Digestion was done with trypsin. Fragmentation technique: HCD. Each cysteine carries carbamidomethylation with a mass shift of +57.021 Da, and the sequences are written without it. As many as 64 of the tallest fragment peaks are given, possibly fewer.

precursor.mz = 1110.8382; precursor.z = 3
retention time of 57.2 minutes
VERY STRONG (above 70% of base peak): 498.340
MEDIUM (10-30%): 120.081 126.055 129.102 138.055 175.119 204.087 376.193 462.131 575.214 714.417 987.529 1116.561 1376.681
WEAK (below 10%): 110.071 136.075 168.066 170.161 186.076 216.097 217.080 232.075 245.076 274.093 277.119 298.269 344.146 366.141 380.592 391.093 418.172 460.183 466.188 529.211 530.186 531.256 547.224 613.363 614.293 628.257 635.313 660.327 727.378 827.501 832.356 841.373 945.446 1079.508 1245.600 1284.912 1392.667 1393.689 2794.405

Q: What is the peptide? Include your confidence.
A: ACDDLIKEEKDETDEFFEECITDPLLR, probability 0.99

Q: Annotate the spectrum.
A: {"120.081": "imm(F)", "175.119": "y1", "217.080": "int(TD)", "232.075": "b2", "245.076": "int(DE)", "277.119": "int(EF)", "344.146": "int(DDL)", "391.093": "int(CDD)", "462.131": "b4", "498.340": "y4", "575.214": "b5", "613.363": "y5", "714.417": "y6", "827.501": "y7", "945.446": "b8", "987.529": "y8", "1116.561": "y9", "1245.600": "y10", "1392.667": "y11"}

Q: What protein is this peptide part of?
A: Hydrocephalus-inducing protein homolog (HYDIN, Q4G0P3), residues 349 to 375.

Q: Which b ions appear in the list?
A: b2, b4, b5 and b8.